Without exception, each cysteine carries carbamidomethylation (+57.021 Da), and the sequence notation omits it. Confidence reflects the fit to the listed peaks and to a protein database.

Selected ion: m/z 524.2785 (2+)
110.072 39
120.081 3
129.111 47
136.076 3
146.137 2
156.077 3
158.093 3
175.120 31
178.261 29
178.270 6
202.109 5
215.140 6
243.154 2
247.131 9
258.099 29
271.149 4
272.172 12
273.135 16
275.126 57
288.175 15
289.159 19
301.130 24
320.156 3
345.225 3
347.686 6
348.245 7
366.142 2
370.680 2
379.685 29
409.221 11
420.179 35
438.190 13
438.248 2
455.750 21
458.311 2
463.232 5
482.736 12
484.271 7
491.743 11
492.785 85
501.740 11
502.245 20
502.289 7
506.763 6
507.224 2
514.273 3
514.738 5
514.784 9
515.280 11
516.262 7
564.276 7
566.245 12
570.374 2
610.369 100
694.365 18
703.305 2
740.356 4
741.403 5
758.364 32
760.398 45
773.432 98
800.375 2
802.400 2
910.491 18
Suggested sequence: HHYPAPVAR, probability 99%
Modifications: none | Formula: C48H70N16O11 | Precursor error: +1.4 ppm | Bond coverage: 6 of 8 | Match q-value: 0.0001 | Source protein: 33K chaperonin (Heat shock protein 33) protein (hsp33, Q2KCU9) | Protein positions: 47-55 | Protein's organism: Rhizobium etli | Measured neutral mass: 1046.542 Da
Fragment ions:
| m/z | ion |
|---|---|
| 610.369 | y6 |
| 773.432 | y7 |
| 275.126 | b2 |
| 110.072 | H immonium |
| 420.179 | b3-H2O |
| 175.120 | y1 |
| 301.130 | internal HY |
| 455.750 | y8++ |
| 910.491 | y8 |
| 273.135 | internal HY-CO |
| 438.190 | b3 |
| 247.131 | a2 |
| 136.076 | Y immonium |
| 345.225 | y3 |
| 158.093 | y1-NH3 |
| 802.400 | b7 |

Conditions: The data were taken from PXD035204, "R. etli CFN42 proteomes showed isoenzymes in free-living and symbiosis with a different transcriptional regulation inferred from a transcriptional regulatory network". Species: Rhizobium etli CFN 42. Sample conditions: strain: CFN42; material: free-living cells; setting: free-living culture; time: 6 h growth; medium: minimal medium with ammonium chloride and succinate. The sample was digested using trypsin. MS2 spectra: HCD, acquired on LTQ.